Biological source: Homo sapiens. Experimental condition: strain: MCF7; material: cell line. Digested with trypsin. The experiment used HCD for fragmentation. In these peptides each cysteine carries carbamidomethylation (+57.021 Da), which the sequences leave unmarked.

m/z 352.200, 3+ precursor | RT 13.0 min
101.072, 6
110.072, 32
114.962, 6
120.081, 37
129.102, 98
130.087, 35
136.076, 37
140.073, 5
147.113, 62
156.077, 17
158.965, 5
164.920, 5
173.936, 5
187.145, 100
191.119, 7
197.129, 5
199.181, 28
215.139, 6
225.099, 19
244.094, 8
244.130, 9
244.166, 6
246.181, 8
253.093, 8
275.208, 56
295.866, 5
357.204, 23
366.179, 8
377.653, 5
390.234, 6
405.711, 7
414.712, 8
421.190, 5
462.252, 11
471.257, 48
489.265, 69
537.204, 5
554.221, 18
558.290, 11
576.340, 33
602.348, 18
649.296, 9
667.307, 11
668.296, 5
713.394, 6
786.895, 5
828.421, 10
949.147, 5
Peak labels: 147.11 -> y1 +K, 275.21 -> y2 +K, 390.23 -> y3 +D, 576.34 -> y5 +SV, 713.39 -> y6 +H, 357.20 -> y6++, 828.42 -> y7 +N(deam), 414.71 -> y7++, 471.26 -> y8++ +L, 129.10 -> y1-H2O, 130.09 -> y1-NH3, 405.71 -> y7-H2O++, 462.25 -> y8-H2O++, 199.18 -> a2, 366.18 -> int(LN(deam)H), 110.07 -> H immonium
Best match: ILN(deam)HSVDKK
Estimated probability: 65%
Could also be: IIN(deam)HSVDKK, 25%